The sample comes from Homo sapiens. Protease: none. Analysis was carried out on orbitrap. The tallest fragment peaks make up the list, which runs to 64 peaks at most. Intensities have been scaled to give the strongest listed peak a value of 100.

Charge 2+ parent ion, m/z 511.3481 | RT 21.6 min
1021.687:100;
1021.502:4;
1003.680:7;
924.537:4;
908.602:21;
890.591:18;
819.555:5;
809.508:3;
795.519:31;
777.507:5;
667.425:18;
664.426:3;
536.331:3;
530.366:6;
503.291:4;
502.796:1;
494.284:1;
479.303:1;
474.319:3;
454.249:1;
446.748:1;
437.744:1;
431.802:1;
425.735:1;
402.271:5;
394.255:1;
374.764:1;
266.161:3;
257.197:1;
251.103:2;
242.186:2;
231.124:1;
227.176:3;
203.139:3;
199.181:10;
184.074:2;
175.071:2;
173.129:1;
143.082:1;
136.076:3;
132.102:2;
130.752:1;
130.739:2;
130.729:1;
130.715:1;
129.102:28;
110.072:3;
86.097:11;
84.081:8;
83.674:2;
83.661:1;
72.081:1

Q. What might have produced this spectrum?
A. LLKHKKAAL
Estimated probability: 0.99

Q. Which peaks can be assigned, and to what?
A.
- 132.102: y1 +L
- 203.139: y2 +A
- 402.271: y4 +KA
- 530.366: y5 +K
- 667.425: y6 +H
- 795.519: y7 +K
- 908.602: y8 +L
- 227.176: b2 +LL
- 374.764: b6++
- 819.555: b7 +A
- 890.591: b8 +A
- 474.319: b4-H2O
- 199.181: a2
- 1021.687: prec
- 143.082: internal AA
- 242.186: internal LK
- 257.197: internal KK
- 266.161: internal KH
- 394.255: internal KHK
- 84.081: immonium K-NH3
- 86.097: immonium L/I
- 110.072: immonium H

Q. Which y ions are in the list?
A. y1, y2, y4, y5, y6, y7 and y8.